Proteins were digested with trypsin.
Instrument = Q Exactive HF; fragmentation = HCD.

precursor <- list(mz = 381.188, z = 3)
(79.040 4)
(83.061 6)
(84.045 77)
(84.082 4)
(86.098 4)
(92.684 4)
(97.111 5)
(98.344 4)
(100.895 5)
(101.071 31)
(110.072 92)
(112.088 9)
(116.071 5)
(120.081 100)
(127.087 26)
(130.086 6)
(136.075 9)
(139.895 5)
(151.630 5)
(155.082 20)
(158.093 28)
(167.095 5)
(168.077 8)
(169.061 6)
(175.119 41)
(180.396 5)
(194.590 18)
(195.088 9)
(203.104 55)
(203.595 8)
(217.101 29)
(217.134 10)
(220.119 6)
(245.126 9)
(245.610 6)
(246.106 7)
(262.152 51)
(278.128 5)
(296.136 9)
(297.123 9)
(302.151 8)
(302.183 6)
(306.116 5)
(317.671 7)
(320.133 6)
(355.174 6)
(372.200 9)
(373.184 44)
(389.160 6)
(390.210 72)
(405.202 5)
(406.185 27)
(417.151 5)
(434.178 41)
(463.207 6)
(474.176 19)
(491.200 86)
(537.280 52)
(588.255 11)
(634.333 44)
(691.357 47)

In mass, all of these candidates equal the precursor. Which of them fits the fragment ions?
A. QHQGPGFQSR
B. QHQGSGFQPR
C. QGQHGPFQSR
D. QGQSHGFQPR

Option C: QGQHGPFQSR. b and y ions matched to peaks: 5 for A, 2 for B, 7 for C and 1 for D.

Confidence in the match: 0.99
Peak labels:
mz,ion
175.119,y1
262.152,y2
390.210,y3
537.280,y4
634.333,y5
317.671,y5++
691.357,y6
245.126,y2-NH3
372.200,y3-H2O
373.184,y3-NH3
168.077,b2-H2O
169.061,b2-NH3
296.136,b3-H2O
297.123,b3-NH3
434.178,b4-NH3
217.101,b4-H2O++
491.200,b5-NH3
245.610,b5-H2O++
246.106,b5-NH3++
588.255,b6-NH3
101.071,a1
158.093,a2
127.087,int GP-CO
155.082,int GP
167.095,int HG-CO
195.088,int HG
302.151,int GPF
84.045,immonium Q-NH3
110.072,immonium H
112.088,immonium R-NH3
120.081,immonium F